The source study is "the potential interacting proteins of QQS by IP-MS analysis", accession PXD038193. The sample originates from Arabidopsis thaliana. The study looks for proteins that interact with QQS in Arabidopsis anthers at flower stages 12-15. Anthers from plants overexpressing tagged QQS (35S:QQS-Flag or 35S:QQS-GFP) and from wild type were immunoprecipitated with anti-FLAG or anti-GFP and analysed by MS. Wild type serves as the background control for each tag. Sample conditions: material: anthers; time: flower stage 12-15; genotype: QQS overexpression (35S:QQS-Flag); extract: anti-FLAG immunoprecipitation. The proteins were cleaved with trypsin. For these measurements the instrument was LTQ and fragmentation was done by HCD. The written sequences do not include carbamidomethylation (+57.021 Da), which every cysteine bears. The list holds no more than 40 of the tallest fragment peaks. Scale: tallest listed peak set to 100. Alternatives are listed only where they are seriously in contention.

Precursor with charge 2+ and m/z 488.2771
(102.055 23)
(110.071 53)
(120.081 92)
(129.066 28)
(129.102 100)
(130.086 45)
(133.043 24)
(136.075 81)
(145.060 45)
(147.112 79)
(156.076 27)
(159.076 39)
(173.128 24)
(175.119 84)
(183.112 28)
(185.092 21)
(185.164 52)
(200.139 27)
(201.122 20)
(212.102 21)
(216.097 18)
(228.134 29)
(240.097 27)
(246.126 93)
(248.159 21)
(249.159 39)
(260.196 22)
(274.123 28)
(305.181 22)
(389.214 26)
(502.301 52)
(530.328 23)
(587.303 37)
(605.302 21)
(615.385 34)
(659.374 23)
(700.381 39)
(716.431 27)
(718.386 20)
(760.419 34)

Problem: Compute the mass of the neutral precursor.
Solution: With 1.00728 as the proton mass, (m/z − 1.00728) × 2 = 974.540 Da.

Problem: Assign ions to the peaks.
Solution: [(175.119, "y1 +R"), (389.214, "y3 +VD"), (502.301, "y4 +I"), (615.385, "y5 +L"), (716.431, "y6 +T"), (159.076, "b2 +TG")]

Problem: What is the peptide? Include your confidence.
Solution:
* TGTTLIVDR	very high, 99%

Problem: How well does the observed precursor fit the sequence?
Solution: Theory gives m/z 488.2771; the error is then 0.0 ppm.